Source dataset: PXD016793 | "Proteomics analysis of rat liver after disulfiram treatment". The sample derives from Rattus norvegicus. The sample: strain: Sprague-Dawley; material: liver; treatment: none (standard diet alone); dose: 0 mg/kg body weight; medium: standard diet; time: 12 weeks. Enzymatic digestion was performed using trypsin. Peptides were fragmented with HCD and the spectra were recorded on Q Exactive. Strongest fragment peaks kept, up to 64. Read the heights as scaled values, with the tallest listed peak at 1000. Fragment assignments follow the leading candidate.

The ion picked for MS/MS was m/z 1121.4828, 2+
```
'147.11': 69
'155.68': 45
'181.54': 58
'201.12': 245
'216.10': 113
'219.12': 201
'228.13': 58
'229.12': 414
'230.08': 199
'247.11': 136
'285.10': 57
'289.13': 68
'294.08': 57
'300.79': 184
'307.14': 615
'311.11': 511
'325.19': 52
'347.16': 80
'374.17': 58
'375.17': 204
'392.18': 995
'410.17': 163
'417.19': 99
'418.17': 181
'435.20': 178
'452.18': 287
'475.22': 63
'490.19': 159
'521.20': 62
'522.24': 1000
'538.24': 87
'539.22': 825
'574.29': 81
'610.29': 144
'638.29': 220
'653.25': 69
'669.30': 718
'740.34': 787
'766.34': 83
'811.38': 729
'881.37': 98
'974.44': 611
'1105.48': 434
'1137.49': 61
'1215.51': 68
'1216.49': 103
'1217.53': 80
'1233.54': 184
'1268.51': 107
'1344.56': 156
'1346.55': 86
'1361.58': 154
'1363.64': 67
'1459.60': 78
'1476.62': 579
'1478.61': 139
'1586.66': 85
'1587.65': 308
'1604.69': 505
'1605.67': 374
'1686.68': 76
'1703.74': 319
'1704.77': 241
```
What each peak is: y1 (147.11); a2 (201.12); int. SQ (216.10); int. M[Oxidation]V-CO (219.12); int. VQ (228.13); b2 (229.12); int. M[Oxidation]V (247.11); y2-H2O (289.13); y2 (307.14); int. YM[Oxidation] (311.11); b3-H2O (374.17); int. M[Oxidation]VQ (375.17); b3 (392.18); int. YM[Oxidation]V (410.17); y3-H2O (417.19); y3-NH3 (418.17); y3 (435.20); b4-CH4SO (475.22); int. M[Oxidation]VQD (490.19); y4 (522.24); int. YM[Oxidation]VQ (538.24); b4 (539.22); b5-CH4SO (574.29); a5 (610.29); b5 (638.29); y5 (669.30); y6 (740.34); b6 (766.34); y7 (811.38); b7 (881.37); y8 (974.44); y9 (1105.48); b9 (1137.49); y10 (1233.54); y11-NH3 (1344.56); y12-NH3 (1459.60); y12 (1476.62); y13-H2O (1586.66); y13-NH3 (1587.65); y13 (1604.69); y14 (1703.74)
ID: DLYM[Oxidation]VQDQQMYAAFSQC[Carbamidomethyl]K, very high
Modified residues: oxidation on M4 and carbamidomethylation on C17; Theoretical neutral mass: 2240.9541 Da; Precursor mass error: -1.3 ppm; Matched intensity: 83%; Backbone bonds with an ion: 16 of 17; Source protein: Dihydropyrimidinase (Dpys, Q63150); Protein's organism: Rattus norvegicus; Observed mass: 2240.951 Da; Order not fixed by the main ion series: D1-L2